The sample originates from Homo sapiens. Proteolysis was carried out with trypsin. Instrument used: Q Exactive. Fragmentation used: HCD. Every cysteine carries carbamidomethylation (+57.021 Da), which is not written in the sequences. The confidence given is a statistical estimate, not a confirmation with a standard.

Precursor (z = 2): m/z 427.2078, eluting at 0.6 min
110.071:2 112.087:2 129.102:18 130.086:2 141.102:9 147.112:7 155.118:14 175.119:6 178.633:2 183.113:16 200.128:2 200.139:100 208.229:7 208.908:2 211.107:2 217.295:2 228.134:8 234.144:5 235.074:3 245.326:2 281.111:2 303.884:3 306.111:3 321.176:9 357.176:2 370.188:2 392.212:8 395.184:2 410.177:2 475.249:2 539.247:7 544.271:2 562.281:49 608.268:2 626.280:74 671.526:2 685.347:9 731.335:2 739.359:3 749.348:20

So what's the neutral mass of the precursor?
It is 852.401 Da, since (m/z − 1.00728) × 2 gives that value.

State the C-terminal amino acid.
The residue is lysine (K).

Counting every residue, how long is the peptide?
8 residues.

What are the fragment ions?
y1-H2O = 129.102 | y1-NH3 = 130.086 | y1 = 147.112 | a2 = 200.139 | b2-NH3 = 211.107 | b2 = 228.134 | y2 = 234.144 | internal SM[Oxidation] = 235.074 | internal SM[Oxidation]A = 306.111 | y3 = 321.176 | y7++ = 370.188 | y4 = 392.212 | y5-CH4SO = 475.249 | y5 = 539.247 | y6-CH4SO = 562.281 | y6-H2O = 608.268 | y6 = 626.280 | y7 = 739.359

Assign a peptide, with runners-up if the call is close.
1. NISM[Oxidation]ASSK - 0.99

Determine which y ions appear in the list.
y1, y2, y3, y4, y5, y6 and y7.

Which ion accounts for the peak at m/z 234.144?
The ion y2 accounts for m/z 234.144: the last 2 residues (SK), charge 1+.

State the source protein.
Talin-2 (TLN2, Q9Y4G6), residues 1309 to 1316.